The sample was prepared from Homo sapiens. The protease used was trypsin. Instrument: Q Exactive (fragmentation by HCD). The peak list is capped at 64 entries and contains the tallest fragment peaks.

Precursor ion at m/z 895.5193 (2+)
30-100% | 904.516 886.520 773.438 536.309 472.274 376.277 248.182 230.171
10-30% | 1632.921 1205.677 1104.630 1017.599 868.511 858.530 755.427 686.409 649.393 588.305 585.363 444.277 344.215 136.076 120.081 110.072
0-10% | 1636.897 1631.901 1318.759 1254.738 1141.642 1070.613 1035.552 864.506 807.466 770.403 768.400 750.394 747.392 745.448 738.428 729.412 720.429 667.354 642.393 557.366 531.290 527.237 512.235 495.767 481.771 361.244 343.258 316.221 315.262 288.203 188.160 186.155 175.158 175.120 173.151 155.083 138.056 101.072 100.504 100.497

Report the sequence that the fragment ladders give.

The precursor at m/z 895.5193 with charge 2+ has a neutral mass of 1789.024 Da.

Take water plus a proton (19.018) as the start and read the y series from the C-terminus:
y1 376.277: +357.259 = K(+229.16)
y2 536.309: +160.032 = C(+57.02)
y3 649.393: +113.084 = L/I
y4 720.429: +71.036 = A
y5 807.466: +87.037 = S
y6 904.516: +97.050 = P
y7 1017.599: +113.083 = L/I
y8 1104.630: +87.031 = S
y9 1205.677: +101.047 = T
y10 1318.759: +113.082 = L/I
Gap between the last y ion and the whole peptide (MH+): 471.27 = a mass that would fit E + L/I, or N + Q, after taking off the terminal +229.16

b ladder as read from the N-terminus, with a proton (1.007) as the base:
b1 344.215: +343.208 = N with the terminal +229.16
b2 472.274: +128.059 = Q
b3 585.363: +113.089 = L/I
b4 686.409: +101.046 = T
b5 773.438: +87.029 = S
b6 886.520: +113.082 = L/I
b8 1070.613: +184.093 = a mass that would fit P + S
b9 1141.642: +71.029 = A
b10 1254.738: +113.096 = L/I
From the last b ion to the whole peptide (MH+ - H2O): 517.28 = a mass that would fit C(+57.02) + K(+229.16)

(tmt)-NQLTSLPSAIC(cam)K(tmt) matches; calculated mass 1789.017 Da. Caveat: nothing in these steps tells L from I.

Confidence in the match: 0.99
Fragment assignments: 101.07: imm(Q), 230.17: tag ion, 316.22: a1, 344.22: b1, 376.28: y1, 444.28: a2, 472.27: b2, 536.31: y2, 557.37: a3, 585.36: b3, 649.39: y3, 686.41: b4, 720.43: y4, 745.45: a5, 755.43: b5-18, 773.44: b5, 807.47: y5, 858.53: a6, 868.51: b6-18, 886.52: b6, 904.52: y6, 1017.60: y7, 1070.61: b8, 1104.63: y8, 1141.64: b9, 1205.68: y9, 1254.74: b10, 1318.76: y10